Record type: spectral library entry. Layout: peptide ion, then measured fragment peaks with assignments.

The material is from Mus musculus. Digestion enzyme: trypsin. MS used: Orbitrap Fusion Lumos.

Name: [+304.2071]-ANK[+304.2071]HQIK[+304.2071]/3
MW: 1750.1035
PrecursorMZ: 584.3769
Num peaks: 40
110.072 44 H immonium
173.150 19
175.120 20
230.171 100
233.181 17
305.216 83 intact tag
323.226 62
348.260 19 a1
376.254 44 b1
388.290 23
418.301 32
451.322 87 y1
475.319 18
490.298 21 b2
530.335 21 b4++
564.404 41 y2
594.362 45 b5++
675.437 20 y3-NH3
692.469 34 y3
795.495 24
798.006 52
798.504 98
829.525 31 y4
876.543 20
903.541 24
905.542 21
1006.597 18
1007.640 49
1012.609 33
1013.580 29
1031.595 17
1032.595 27
1145.682 21
1411.809 18
1421.832 20
1423.860 29
1428.850 35
1438.874 62
1440.880 97
1442.873 53
Reliability: near certain, 99%

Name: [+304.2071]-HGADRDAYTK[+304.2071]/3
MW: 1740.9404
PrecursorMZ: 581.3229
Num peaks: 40
110.072 14 H immonium
136.077 8 Y immonium
175.120 24
230.172 18
272.173 100
305.217 13
414.280 9 a1
434.260 8
442.274 13 b1
451.321 14 y1
470.236 8 b6-NH3++
529.300 7 y6++
552.371 10 y2
564.327 7
655.332 6
685.357 7 b4
785.403 7
790.913 6
793.422 7
793.922 26
794.425 30
801.374 9
844.422 6
891.417 8
901.484 6 y5
902.483 11
1145.582 7
1155.545 5
1264.664 5
1358.672 6
1402.680 7
1412.701 9
1413.705 10
1414.704 13
1416.723 7
1419.695 13
1429.710 22
1431.726 33
1457.717 6
1460.724 7
Reliability: near certain, 99%

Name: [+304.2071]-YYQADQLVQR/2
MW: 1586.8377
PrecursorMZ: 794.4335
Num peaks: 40
101.071 13 Q immonium
110.072 8
136.077 16 Y immonium
173.150 7
175.119 40 y1
230.171 39
286.152 9 y2-NH3
292.131 14
305.214 31 intact tag
315.132 7 QAD internal
380.205 10
388.291 9
404.286 8
434.259 15
440.286 14 a1
443.200 7
451.322 20
468.280 21 b1
532.345 15
539.254 7
625.384 11
626.365 8 y5-NH3
631.347 20 b2
638.350 12
643.391 100 y5
665.312 16
667.398 9
695.373 54
759.412 11 b3
766.441 22
830.442 9 b4
945.467 25 b5
957.520 10 y8
1073.524 11 b6
1120.582 16 y9
1414.712 10
1415.723 19
1426.721 23
1431.725 49
1432.732 84
Reliability: near certain, 99%

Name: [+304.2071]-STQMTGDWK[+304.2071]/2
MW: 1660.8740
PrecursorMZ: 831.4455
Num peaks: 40
173.151 17
230.171 100
233.181 11
305.216 53 intact tag
323.227 10
337.186 9
364.252 15 a1
388.296 14
392.247 50 b1
420.244 39
451.320 82 y1
465.302 10 a2
475.287 15 b2-H2O
493.296 28 b2
518.327 16
538.366 11
593.363 13 a3
603.340 10 b3-H2O
616.626 9
619.345 15
620.380 15 y2-NH3
621.355 66 b3
637.403 95 y2
681.328 12
715.358 12
718.406 16
752.400 54 b4
809.446 31 y4
813.453 11
822.440 10 precursor-H2O++
853.445 28 b5
910.495 46 y5
983.929 9
1025.498 91 b7
1038.477 10
1041.526 18 y6
1489.758 23
1500.767 23
1505.781 39
1506.774 58
Reliability: near certain, 99%

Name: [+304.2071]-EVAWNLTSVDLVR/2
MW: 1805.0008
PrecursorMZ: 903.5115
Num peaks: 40
110.072 9
120.081 12
158.093 12 y1-NH3
159.092 16 W immonium
175.120 73 y1
230.171 31
257.162 8 y2-NH3
262.152 56
274.189 10 y2
301.130 8 WN internal
305.218 14 intact tag
323.225 8
387.273 100 y3
406.263 18 a1
434.258 68 b1
451.322 10
485.271 8 y4-NH3
502.301 13 y4
533.328 37 b2
577.327 14
604.364 56 b3
688.398 12 y6
696.358 9
759.396 7
762.448 9 a4
789.449 16 y7
790.447 23 b4
999.554 9 b6-H2O
1016.574 24 y9
1034.515 13
1046.555 8
1202.656 31 y10
1273.689 29 y11
1372.762 29 y12
1576.857 10
1632.861 16
1633.893 17
1644.880 24
1649.914 51
1650.897 100
Reliability: near certain, 99%